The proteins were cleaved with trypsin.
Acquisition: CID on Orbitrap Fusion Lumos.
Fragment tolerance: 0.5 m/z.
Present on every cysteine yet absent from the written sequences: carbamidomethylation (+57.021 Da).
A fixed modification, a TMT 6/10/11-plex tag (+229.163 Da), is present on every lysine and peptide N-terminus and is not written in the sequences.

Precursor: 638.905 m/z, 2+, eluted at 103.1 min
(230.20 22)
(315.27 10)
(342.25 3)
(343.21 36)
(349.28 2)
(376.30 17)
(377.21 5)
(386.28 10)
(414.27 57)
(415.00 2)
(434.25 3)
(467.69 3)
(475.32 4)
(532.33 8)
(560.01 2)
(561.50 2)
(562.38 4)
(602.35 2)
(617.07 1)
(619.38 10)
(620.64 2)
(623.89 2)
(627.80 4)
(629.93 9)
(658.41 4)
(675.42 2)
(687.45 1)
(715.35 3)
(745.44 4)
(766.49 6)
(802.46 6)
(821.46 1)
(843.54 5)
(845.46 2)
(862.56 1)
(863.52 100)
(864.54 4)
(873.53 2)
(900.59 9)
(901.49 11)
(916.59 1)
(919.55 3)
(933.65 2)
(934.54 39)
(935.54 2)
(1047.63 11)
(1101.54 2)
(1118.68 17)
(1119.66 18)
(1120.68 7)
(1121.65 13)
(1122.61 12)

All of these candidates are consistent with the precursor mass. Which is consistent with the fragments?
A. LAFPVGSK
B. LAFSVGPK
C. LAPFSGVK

LAPFSGVK (C).

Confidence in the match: 99%
Ion assignments: 863.52 = y6; 414.27 = b2; 934.54 = y7; 343.21 = b1; 376.30 = y1; 901.49 = b7; 315.27 = a1; 619.38 = y4; 386.28 = a2; 629.93 = parent-H2O 2+; 532.33 = y3; 802.46 = b6; 766.49 = y5; 377.21 = y1 isotope; 864.54 = y6 isotope; 475.32 = y2; 745.44 = b5; 658.41 = b4; 467.69 = y7 2+; 873.53 = a7; 602.35 = y4-NH3; 845.46 = y6-H2O; 935.54 = y7 isotope